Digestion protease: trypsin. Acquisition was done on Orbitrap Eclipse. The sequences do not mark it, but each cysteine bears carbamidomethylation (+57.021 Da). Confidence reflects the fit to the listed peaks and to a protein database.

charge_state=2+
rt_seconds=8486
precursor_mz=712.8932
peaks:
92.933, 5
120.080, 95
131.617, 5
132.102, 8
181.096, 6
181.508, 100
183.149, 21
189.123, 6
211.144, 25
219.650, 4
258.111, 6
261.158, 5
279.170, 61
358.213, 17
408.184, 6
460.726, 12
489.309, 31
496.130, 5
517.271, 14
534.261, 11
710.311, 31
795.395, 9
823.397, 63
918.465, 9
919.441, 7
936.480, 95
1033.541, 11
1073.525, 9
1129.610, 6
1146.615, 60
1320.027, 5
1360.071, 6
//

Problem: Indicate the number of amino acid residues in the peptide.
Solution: Its length is 12 residues.

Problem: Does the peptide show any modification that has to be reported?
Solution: The answer is no.

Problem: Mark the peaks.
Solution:
y1 +L	132.102
y2 +F	279.170
y4 +PL	489.309
b6	710.311
b7 +L	823.397
b8 +L	936.480
b9 +P	1033.541
b9^2+	517.271
b10 +L	1146.615
y2-18	261.158
b8-18	918.465
internal-LP-28	183.149
internal-LP	211.144
internal-PLF	358.213
imm. F	120.080

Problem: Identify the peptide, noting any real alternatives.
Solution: DNTIEHLLPLFL
Reliability: 0.99

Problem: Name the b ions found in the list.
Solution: b6, b7, b8, b9 and b10.

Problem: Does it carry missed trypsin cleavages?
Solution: The peptide contains none.

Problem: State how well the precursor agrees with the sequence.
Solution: Using the theoretical m/z of 712.8928, one obtains an error of +0.5 ppm.

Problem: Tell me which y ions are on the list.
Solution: y1, y2 and y4.